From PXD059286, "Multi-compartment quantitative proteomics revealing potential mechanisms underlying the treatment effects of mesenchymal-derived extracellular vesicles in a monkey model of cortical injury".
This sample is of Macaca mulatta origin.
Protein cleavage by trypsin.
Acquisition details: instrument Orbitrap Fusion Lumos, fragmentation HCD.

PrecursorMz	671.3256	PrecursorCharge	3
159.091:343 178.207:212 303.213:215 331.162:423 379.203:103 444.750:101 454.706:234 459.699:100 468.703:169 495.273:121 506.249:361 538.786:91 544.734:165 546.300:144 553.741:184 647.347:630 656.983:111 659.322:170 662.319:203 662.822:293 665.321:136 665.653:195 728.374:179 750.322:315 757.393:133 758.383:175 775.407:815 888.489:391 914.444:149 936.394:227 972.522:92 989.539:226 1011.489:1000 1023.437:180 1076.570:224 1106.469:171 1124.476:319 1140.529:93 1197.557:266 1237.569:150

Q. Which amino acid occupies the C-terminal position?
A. Lysine, i.e. K.

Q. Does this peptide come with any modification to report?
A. Yes, report carbamidomethylation on C2.

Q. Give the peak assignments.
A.
y6 775.407
y5 647.347
y7 888.489
imm(W) 159.091
b10 1124.476
b7 750.322
b8 936.394
y8 989.539
y9 1076.570
y2 303.213
p-NH3+++ 665.653
b10-H2O++ 553.741
b9 1023.437
y6-NH3 758.383
b10-H2O 1106.469
b8++ 468.703
b11 1237.569
y4 546.300
p-H2O+++ 665.321
y6-H2O 757.393
y8++ 495.273
y6-H2O++ 379.203
y7++ 444.750
b8-H2O++ 459.699
y8-NH3 972.522
y9++ 538.786

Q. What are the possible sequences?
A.
1) TC(cam)RSTGSWSTLQTQDRK	0.99

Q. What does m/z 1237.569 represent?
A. The ion b11 accounts for m/z 1237.569: the first 11 residues (TCRSTGSWSTL), charge 1+.

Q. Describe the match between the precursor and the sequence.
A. By calculation the m/z is 671.3253, which means an error of +0.4 ppm.

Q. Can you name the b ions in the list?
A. b7, b8, b9, b10 and b11.

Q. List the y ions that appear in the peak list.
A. y2, y4, y5, y6, y7, y8 and y9.